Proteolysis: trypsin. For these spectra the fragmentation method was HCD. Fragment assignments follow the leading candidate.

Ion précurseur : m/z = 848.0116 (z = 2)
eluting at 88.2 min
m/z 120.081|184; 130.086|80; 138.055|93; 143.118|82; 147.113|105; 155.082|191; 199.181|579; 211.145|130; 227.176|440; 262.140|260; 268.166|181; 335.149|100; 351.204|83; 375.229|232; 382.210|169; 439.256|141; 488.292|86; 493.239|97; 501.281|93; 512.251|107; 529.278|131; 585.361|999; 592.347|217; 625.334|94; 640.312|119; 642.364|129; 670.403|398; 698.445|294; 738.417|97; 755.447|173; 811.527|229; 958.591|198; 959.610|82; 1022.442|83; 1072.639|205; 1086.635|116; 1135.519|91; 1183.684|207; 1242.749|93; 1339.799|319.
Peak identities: 585.361: y5; 199.181: a2; 227.176: b2; 670.403: y12²⁺; 1339.799: y12; 698.445: y6; 262.140: y2; 811.527: y7; 1072.639: y9; 958.591: y8; 155.082: int PG; 120.081: Imm-F; 268.166: int PGL; 382.210: int PGLN; 439.256: int PIID; 529.278: int PGLNF; 211.145: int LP; 642.364: int PGLNFL; 147.113: y1; 1242.749: y11; 130.086: y1-NH3
Shortlist:
1. ILEPGLNFLLPIIDK (confidence 0.99)
Mods: none | Elemental formula: C82H135N17O21 | Explained intensity: 71% | Backbone bonds with an ion: 10 of 14 | Precursor neutral mass: 1694.009 Da | Residues the ladder does not order: G5-L6, P11-I13